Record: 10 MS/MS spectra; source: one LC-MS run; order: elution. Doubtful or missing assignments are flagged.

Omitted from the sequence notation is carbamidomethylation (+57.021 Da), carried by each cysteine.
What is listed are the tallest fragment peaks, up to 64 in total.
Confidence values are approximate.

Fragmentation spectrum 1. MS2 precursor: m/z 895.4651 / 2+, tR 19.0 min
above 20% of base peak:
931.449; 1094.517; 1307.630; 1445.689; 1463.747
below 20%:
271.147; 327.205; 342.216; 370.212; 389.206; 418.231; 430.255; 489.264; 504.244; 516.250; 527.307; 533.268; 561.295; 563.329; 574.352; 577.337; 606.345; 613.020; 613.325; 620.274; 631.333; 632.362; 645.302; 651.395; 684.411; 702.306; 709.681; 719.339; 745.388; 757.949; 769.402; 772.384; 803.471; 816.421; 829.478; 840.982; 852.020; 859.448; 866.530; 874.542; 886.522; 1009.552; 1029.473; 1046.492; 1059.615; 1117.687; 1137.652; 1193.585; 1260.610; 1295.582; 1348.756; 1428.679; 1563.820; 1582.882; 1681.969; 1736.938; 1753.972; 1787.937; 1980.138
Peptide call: not identified

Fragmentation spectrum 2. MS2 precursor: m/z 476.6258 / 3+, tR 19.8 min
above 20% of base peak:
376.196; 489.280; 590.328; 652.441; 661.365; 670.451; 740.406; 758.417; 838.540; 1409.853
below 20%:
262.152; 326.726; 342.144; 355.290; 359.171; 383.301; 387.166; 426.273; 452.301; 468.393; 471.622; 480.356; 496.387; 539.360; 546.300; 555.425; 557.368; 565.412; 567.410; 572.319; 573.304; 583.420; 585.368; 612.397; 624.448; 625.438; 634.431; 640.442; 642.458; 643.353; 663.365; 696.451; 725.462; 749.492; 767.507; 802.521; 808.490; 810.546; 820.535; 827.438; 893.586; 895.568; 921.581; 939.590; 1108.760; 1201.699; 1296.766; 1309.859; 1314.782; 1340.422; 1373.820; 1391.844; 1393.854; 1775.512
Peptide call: unassigned

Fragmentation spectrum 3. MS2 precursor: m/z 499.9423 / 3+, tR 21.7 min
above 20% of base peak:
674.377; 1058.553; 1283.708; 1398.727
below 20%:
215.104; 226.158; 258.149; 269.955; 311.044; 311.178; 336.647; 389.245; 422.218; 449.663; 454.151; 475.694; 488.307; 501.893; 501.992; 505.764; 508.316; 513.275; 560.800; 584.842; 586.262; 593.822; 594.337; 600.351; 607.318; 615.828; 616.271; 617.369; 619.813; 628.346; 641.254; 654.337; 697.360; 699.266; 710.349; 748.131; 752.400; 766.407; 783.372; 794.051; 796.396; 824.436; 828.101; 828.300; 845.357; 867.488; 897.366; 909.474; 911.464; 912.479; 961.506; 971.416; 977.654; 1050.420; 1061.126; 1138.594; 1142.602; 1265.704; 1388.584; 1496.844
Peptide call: VDPKPTWGEVIEK
ID confidence: near certain
Other contenders: none
Chemical formula: C69H108N16O21
Theoretical neutral mass: 1496.7875 Da
Residues whose order the peaks leave open: T6-W7, G8-E9, I11-K13
Interpreted peaks: b2 at 215.104, internal PK at 226.158, y2-H2O at 258.149, y3 at 389.245, y7-NH3^2 at 422.218, y4 at 488.307, b9^2 at 505.764, y10^2 at 593.822, y6 at 674.377, b7 at 824.436, y8 at 961.506, y9 at 1058.553, y11-H2O at 1265.704, y11 at 1283.708, y12 at 1398.727

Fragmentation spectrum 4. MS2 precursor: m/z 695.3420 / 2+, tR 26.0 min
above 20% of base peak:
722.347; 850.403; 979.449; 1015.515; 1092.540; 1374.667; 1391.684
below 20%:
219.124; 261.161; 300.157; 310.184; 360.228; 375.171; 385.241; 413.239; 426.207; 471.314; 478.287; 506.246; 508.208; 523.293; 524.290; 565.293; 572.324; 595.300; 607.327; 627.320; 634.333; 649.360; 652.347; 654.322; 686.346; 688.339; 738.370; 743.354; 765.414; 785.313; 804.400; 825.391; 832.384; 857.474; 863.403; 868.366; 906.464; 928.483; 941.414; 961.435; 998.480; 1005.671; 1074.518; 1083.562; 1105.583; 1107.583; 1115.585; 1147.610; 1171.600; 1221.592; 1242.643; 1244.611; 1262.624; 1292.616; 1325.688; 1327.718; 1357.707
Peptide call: unknown

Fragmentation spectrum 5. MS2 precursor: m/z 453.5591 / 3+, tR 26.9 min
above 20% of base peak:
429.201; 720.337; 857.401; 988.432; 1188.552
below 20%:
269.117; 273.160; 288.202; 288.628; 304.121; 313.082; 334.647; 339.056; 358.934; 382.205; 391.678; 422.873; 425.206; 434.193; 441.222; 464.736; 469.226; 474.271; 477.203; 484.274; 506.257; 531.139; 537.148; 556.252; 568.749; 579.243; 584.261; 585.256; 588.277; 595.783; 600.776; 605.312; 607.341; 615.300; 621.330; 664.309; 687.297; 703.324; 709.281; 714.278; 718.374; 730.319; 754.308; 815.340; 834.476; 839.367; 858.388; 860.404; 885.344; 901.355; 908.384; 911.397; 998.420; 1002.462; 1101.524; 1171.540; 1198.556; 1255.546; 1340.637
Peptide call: GLSLMHDMGEIR
ID confidence: near certain
Other contenders: none
Chemical formula: C56H95N17O18S2
Theoretical neutral mass: 1357.6482 Da
Residues whose order the peaks leave open: G1-L2, G9-E10, I11-R12
Interpreted peaks: y2 at 288.202, y7^2 at 429.201, b8-H2O^2 at 434.193, internal SLMH at 469.226, y4 at 474.271, y5-NH3 at 588.277, y5 at 605.312, b6-H2O at 621.330, y6 at 720.337, y7-H2O at 839.367, y7 at 857.401, y8 at 988.432, y9 at 1101.524, y10-NH3 at 1171.540, y10 at 1188.552

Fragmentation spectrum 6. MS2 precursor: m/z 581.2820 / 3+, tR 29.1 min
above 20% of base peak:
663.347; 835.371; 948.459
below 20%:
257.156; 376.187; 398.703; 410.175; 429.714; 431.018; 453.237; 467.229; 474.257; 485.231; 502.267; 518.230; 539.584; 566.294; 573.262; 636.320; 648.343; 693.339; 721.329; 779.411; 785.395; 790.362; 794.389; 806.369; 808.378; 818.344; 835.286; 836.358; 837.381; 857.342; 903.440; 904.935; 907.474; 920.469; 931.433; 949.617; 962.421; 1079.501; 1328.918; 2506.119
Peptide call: YHSYLGNIMPVYER
ID confidence: very likely
Other contenders: none
Chemical formula: C80H116N20O22S
Theoretical neutral mass: 1740.8294 Da
Residues whose order the peaks leave open: Y1-G6, Y12-R14
Interpreted peaks: y3 at 467.229, y4 at 566.294, y5 at 663.347, a6 at 693.339, b6 at 721.329, y6 at 794.389, b7-NH3 at 818.344, b7 at 835.371, y7 at 907.474, a8 at 920.469, b8-NH3 at 931.433, b8 at 948.459, b9 at 1079.501

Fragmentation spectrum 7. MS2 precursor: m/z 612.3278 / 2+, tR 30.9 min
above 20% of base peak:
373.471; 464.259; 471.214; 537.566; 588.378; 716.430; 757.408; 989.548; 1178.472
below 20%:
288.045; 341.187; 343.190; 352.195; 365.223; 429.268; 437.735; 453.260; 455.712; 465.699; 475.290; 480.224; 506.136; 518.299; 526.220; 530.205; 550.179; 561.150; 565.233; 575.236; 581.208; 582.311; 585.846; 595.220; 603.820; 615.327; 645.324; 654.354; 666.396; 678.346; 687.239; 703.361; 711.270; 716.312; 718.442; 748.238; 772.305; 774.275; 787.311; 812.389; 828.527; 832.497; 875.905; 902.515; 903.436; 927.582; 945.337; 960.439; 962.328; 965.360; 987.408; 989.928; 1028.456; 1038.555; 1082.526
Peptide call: SFSWQIQISK
ID confidence: very likely
Other contenders: none
Chemical formula: C57H86N14O16
Theoretical neutral mass: 1222.6346 Da
Residues whose order the peaks leave open: S1-F2, Q7-K10
Interpreted peaks: y4 at 475.290, y5 at 588.378, precursor-NH3^2 at 603.820, y6 at 716.430, y7 at 902.515, y8 at 989.548

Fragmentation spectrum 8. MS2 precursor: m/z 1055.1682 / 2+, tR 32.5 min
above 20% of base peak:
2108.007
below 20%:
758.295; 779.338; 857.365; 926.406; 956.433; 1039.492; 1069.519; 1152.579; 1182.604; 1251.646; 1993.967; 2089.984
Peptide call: unknown
Several fragments fit a peptide of similar m/z: NPDDSTQVVLIFCNQTEK (2+), giving b7 at 758.295, y6 at 779.338, b8 at 857.365, y7 at 926.406, b9 at 956.433, y8 at 1039.492, b10 at 1069.519, y9 at 1152.579, b11 at 1182.604, y10 at 1251.646

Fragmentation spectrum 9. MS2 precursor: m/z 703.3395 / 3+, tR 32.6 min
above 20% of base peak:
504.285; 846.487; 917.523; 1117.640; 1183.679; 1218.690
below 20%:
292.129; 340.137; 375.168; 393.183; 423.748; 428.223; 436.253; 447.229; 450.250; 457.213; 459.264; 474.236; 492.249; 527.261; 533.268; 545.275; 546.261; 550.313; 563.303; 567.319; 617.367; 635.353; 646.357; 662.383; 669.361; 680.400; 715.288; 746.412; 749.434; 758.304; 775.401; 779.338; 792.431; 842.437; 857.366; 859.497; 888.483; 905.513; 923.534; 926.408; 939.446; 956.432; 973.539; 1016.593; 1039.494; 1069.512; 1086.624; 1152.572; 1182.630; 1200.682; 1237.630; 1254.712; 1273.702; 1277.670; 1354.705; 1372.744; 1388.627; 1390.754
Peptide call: NPDDSTQVVLIFCNQTEK
ID confidence: very likely
Other contenders: none
Chemical formula: C89H142N24O33S
Theoretical neutral mass: 2106.9892 Da
Residues whose order the peaks leave open: N1-Q7, C13-K18
Interpreted peaks: b7 at 758.304, y6 at 779.338, b8 at 857.366, y7 at 926.408, b9 at 956.432, y8 at 1039.494, b10 at 1069.512, y9 at 1152.572

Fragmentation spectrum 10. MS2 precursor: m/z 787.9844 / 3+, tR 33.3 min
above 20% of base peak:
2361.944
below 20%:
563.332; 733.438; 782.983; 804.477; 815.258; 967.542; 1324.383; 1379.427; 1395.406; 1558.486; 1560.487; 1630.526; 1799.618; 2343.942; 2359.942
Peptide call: unknown

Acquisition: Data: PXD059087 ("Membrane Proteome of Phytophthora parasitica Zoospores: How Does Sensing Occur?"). This one is from Phytophthora nicotianae. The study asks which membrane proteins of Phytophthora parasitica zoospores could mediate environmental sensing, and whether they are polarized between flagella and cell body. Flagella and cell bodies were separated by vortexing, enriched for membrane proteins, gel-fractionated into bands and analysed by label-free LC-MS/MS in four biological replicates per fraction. Flagella and cell bodies separated, membrane proteins enriched (Mem-PER kit), SDS-PAGE gel bands trypsin-digested, C18 desalted; nanoElute C18 Aurora column, timsTOF Pro, positive DDA-PASEF, PEAKS label-free quantification. Enzyme: trypsin. The instrument in this experiment was timsTOF Pro.